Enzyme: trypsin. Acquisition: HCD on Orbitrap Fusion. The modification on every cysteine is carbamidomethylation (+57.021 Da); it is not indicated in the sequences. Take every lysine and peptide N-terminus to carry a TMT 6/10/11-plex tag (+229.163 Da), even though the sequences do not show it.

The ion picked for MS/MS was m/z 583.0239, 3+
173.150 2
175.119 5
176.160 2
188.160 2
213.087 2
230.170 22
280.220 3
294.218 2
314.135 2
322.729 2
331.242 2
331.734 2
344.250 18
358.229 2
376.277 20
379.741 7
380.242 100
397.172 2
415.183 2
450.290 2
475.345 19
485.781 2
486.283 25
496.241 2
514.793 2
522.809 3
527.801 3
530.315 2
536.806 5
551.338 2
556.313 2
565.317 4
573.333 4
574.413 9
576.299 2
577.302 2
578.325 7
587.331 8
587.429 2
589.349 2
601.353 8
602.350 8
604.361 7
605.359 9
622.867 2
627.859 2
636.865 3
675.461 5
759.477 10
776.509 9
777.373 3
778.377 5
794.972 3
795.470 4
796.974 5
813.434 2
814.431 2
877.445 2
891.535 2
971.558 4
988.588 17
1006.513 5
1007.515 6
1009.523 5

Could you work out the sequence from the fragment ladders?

Precursor m/z 583.0239 at 3+ works out to 1746.050 Da neutral mass.

y ladder, read from the C-terminal end, beginning with water plus a proton (19.018):
y1 376.277: +357.259 = K(+229.16)
y2 475.345: +99.068 = V
y3 574.413: +99.068 = V
y4 675.461: +101.048 = T
y5 776.509: +101.048 = T
y6 891.535: +115.026 = D
y7 988.588: +97.053 = P
Step from the last y ion to MH+: 758.47 = a stretch that the mass alone does not identify

b ladder (N-terminus first), start = proton (1.007):
b1 587.429: +586.422 = K(+229.16) with the terminal +229.16
b3 759.477: +172.048 = maybe D + G; order not shown
b5 971.558: +212.081 = maybe D + P; order not shown

So far the sequence reads K(172.048 Da)PDTTVVK, with masses in place of the unread parts.

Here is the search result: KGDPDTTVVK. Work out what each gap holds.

Gap 172.048 -> GD (172.048)
Its calculated mass is 1746.050 Da, and the precursor gives 1746.050.

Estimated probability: 0.99
Marked peaks: 376.28 y1 | 475.35 y2 | 574.41 y3 | 675.46 y4 | 776.51 y5 | 891.54 y6 | 988.59 y7 | 587.43 b1 | 294.22 b1++ | 322.73 b2++ | 759.48 b3 | 380.24 b3++ | 971.56 b5 | 486.28 b5++ | 536.81 b6++ | 587.33 b7++ | 636.87 b8++ | 527.80 b6-H2O++ | 578.33 b7-H2O++ | 627.86 b8-H2O++ | 213.09 internal DP | 314.14 internal PDT | 415.18 internal PDTT | 230.17 tag ion